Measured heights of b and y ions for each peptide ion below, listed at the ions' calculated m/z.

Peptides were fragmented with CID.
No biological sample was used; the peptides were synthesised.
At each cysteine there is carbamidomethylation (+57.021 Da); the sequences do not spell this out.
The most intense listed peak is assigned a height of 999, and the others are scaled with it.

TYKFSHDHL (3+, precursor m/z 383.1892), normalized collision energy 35
132.102 149 y1
135.084 2 y2++
197.110 14 b3++
261.127 159 y4++
265.118 173 b2
269.161 221 y2
314.160 24 b5++
382.690 8 b6++
384.188 10 y3
393.213 10 b3
440.203 162 b7++
442.225 999 y7++
508.733 942 b8++
521.247 75 y4
523.756 503 y8++
540.282 24 b4
608.279 47 y5
627.314 28 b5
755.347 85 y6
764.373 8 b6
879.400 10 b7
883.442 1 y7

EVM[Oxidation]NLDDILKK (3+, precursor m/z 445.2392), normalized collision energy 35
138.108 5 y2++
147.113 3 y1
194.650 3 y3++
229.118 5 b2
251.192 24 y4++
275.208 6 y2
308.705 61 y5++
366.219 320 y6++
376.154 2 b3
388.292 15 y3
422.761 160 y7++
479.782 999 y8++
490.197 3 b4
501.376 5 y4
553.300 617 y9++
594.302 4 b10++
602.834 2 y10++
603.281 4 b5
616.403 7 y5
718.308 1 b6
731.430 8 y6
833.335 1 b7
844.514 1 y7
946.419 1 b8
958.557 1 y8
1059.503 1 b9

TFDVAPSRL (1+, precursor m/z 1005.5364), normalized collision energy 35
364.150 5 b3
463.219 1 b4
472.288 48 y4
534.256 9 b5
543.325 44 y5
631.309 5 b6
642.393 999 y6
718.341 1 b7
757.420 55 y7
874.442 92 b8
904.489 8 y8

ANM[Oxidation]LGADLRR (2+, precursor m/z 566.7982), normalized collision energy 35
175.119 147 y1
186.087 31 b2
331.220 32 y2
333.123 118 b3
344.198 23 y6++
400.741 133 y7++
444.304 999 y3
446.207 96 b4
474.258 128 y8++
503.228 105 b5
531.280 89 y9++
559.331 133 y4
574.265 36 b6
630.368 23 y5
687.390 82 y6
689.292 277 b7
800.474 53 y7
802.376 17 b8
947.509 19 y8
958.477 169 b9

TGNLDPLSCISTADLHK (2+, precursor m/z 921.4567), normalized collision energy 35
273.119 15 b3
386.203 45 b4
397.256 36 y3
501.230 342 b5
512.283 36 y4
566.277 40 y10++
583.320 28 y5
598.283 20 b6
671.345 208 y12++
684.367 99 y6
711.367 133 b7
728.859 99 y13++
771.400 284 y7
785.401 42 y14++
798.399 60 b8
842.422 112 y15++
848.404 235 b16++
870.933 190 y16++
884.484 224 y8
958.430 15 b9
1044.514 119 y9
1071.514 96 b10
1131.546 327 y10
1158.546 56 b11
1244.630 20 y11
1330.631 48 b13
1341.683 999 y12
1445.658 111 b14
1456.710 128 y13
1558.742 40 b15
1695.801 8 b16

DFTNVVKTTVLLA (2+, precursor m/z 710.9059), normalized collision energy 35
203.139 15 y2
263.103 4 b2
316.223 35 y3
364.150 8 b3
373.245 1 y7++
415.292 20 y4
453.240 1 b8++
478.193 9 b4
503.764 5 b9++
516.339 4 y5
529.334 12 y10++
553.298 83 b10++
577.262 129 b5
579.858 12 y11++
609.840 613 b11++
617.387 88 y6
653.392 9 y12++
666.382 999 b12++
676.330 97 b6
745.482 63 y7
804.425 21 b7
844.550 118 y8
905.473 22 b8
943.619 13 y9
1006.520 46 b9
1057.662 11 y10
1105.589 151 b10
1158.709 4 y11
1218.673 238 b11
1331.757 1 b12

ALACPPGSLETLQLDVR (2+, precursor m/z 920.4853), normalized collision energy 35
256.166 1 b3
274.187 30 y2
389.214 17 y3
416.196 37 b4
487.269 2 y8++
502.298 17 y4
513.249 12 b5
587.327 22 y10++
610.302 5 b6
630.357 49 y5
664.364 25 y12++
667.323 9 b7
712.891 999 y13++
743.441 28 y6
754.355 24 b8
792.906 211 y14++
828.425 62 y15++
844.489 39 y7
867.439 26 b9
973.531 41 y8
996.482 21 b10
1086.615 39 y9
1097.530 12 b11
1173.647 20 y10
1210.614 31 b12
1230.669 22 y11
1327.722 75 y12
1338.672 20 b13
1424.774 294 y13
1451.756 18 b14
1566.783 24 b15
1584.805 9 y14
1655.842 2 y15
1665.852 12 b16